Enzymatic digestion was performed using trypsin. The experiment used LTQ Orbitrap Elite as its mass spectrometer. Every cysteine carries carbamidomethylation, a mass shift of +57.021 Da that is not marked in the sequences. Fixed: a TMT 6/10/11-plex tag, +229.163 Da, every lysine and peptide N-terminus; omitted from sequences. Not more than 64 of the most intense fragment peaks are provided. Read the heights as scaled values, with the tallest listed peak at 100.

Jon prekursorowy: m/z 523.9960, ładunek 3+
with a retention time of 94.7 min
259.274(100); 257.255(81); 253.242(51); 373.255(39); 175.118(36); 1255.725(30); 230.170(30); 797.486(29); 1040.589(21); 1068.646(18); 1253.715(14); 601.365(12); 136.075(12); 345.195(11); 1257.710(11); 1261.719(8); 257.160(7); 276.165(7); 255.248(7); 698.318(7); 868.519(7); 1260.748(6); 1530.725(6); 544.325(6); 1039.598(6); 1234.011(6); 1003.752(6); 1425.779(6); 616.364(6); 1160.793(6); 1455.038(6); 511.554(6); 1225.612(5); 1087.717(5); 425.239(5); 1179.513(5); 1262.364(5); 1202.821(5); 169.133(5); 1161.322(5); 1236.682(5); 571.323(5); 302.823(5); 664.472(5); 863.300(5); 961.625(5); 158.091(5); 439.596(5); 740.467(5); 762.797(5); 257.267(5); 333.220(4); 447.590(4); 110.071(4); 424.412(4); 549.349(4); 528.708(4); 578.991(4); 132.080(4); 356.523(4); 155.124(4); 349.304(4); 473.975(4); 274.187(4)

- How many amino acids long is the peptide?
  A total of 10 residues.

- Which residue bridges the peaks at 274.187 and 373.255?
  Peak-to-peak difference 99.068; matches valine (V), residue mass 99.068.

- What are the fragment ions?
  y(1) +R = 175.118, y(2) +V = 274.187, y(3) +V = 373.255, y(5) +ID = 601.365, y(7) +PV = 797.486, y(8) +A = 868.519, b(1) +D = 345.195, y(1)-NH3 = 158.091, y(2)-NH3 = 257.160, whole tag = 230.170

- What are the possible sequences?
  DKAPVIDVVR 99%

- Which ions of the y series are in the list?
  y1, y2, y3, y5, y7 and y8.